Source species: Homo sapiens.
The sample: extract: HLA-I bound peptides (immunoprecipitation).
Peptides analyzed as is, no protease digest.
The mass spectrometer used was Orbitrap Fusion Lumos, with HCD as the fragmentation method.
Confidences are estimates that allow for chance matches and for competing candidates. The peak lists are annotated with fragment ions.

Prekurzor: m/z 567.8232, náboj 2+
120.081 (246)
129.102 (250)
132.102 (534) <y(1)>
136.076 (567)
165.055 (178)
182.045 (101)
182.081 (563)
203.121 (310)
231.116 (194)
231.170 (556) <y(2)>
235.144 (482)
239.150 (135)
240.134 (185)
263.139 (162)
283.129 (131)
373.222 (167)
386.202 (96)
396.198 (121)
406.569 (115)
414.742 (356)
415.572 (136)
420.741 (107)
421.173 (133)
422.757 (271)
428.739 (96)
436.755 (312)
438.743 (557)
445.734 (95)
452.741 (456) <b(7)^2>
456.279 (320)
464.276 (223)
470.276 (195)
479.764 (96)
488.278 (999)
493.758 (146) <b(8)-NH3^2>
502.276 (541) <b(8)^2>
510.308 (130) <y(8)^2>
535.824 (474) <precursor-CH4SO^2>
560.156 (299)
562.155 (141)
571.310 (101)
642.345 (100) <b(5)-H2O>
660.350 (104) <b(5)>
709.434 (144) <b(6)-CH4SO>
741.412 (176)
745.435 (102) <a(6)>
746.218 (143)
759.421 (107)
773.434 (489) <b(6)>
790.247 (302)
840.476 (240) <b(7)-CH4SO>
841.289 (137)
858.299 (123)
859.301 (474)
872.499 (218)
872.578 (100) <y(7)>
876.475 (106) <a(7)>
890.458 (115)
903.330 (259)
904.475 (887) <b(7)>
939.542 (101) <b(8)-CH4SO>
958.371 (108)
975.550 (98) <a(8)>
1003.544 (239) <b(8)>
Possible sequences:
1. DM(ox)KRLIMVL | firm, 99%
Formula: C49H91N13O13S2
Calculated monoisotopic mass: 1133.6301 Da
Share of listed intensity explained: 34%
Cleavages seen: 6 of 8
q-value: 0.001
Source protein: Translocation protein SEC63 homolog (SEC63, Q9UGP8)
Residues: 242-250
Protein's organism: Homo sapiens
Observed mass: 1133.632 Da
Residues whose order the peaks leave open: K3-L5